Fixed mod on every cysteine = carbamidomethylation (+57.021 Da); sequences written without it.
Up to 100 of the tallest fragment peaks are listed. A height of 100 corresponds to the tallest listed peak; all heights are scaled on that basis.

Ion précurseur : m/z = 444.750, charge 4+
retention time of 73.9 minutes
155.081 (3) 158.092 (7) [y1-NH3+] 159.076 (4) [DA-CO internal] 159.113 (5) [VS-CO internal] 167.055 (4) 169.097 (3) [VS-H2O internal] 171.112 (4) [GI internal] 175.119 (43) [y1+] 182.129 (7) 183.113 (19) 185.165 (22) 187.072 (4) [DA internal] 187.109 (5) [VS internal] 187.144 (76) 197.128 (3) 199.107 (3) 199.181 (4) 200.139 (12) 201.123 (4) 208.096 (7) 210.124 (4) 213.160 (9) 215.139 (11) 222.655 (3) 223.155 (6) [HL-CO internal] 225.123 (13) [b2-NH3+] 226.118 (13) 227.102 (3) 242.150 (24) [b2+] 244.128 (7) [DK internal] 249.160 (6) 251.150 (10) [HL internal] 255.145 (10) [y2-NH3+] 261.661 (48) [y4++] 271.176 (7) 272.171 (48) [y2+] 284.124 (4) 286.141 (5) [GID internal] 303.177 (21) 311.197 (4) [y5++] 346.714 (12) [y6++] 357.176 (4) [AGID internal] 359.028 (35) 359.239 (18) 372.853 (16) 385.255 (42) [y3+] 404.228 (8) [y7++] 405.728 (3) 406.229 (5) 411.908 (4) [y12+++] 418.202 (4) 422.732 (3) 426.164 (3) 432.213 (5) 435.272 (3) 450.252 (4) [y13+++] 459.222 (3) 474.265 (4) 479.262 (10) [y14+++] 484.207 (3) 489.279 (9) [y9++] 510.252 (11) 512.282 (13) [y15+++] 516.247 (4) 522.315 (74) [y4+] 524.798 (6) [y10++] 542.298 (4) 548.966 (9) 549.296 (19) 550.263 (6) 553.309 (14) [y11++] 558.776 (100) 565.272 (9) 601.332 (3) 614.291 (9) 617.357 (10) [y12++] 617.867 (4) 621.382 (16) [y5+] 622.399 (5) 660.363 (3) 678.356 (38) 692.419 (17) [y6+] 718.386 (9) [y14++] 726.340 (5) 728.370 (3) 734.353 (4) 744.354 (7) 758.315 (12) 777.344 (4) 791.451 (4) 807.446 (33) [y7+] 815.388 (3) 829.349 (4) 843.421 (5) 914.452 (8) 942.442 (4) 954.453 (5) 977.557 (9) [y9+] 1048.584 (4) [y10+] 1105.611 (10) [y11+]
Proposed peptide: IQVSDKGAGIDAVHLPR [almost certain]
Modified residues: none
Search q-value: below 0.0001
Neutral mass: 1774.971 Da
Stretches of unproven order: I1-Q2, G9-I10

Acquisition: The study's record names Alteromonas macleodii and Ruegeria pomeroyi DSS-3. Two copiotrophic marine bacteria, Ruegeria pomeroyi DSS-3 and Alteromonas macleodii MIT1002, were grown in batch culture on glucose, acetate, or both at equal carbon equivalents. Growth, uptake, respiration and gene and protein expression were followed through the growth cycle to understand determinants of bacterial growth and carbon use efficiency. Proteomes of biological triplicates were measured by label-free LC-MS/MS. Conditions of this sample: strain: DSS-3; material: cells; medium: acetate. The digest was prepared with trypsin. Measured on Orbitrap Fusion.